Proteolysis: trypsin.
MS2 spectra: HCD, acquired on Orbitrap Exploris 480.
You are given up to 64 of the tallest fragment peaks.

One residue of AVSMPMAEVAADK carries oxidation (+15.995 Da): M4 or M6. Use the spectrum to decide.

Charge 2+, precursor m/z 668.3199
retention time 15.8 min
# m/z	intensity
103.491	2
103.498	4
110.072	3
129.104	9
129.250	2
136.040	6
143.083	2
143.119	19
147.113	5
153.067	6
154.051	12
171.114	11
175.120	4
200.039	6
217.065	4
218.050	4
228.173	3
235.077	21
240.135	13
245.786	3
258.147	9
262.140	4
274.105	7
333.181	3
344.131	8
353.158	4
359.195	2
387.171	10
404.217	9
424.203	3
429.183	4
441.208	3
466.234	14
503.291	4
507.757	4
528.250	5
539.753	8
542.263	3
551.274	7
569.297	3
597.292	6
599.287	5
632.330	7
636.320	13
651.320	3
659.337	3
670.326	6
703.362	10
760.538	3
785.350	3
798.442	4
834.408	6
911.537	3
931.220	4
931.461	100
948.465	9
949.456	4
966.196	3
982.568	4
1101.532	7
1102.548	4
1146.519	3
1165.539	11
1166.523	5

With the modification at M4, the peptide reads AVSM[+15.9949]PMAEVAADK. Modification at M4 explains y9++ at 466.234, y8 at 834.408 and y9 at 931.461; modification at M6 does not.

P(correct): 99%
Peaks accounted for:
y1-H2O: 129.10
int AA: 143.08
a2: 143.12
y1: 147.11
b2: 171.11
int SM[+15.9949]-H2O: 217.07
int SM[+15.9949]: 235.08
b3-H2O: 240.14
b3: 258.15
y2: 262.14
y3: 333.18
b4-H2O: 387.17
y4: 404.22
int PMAE: 429.18
y9++: 466.23
y5: 503.29
y10-CH4SO++: 507.76
int PMAEV: 528.25
y10++: 539.75
int PMAEVA: 599.29
y6: 632.33
prec-CH4SO++: 636.32
y7: 703.36
y8: 834.41
y9: 931.46
y11-CH4SO: 1101.53
y11: 1165.54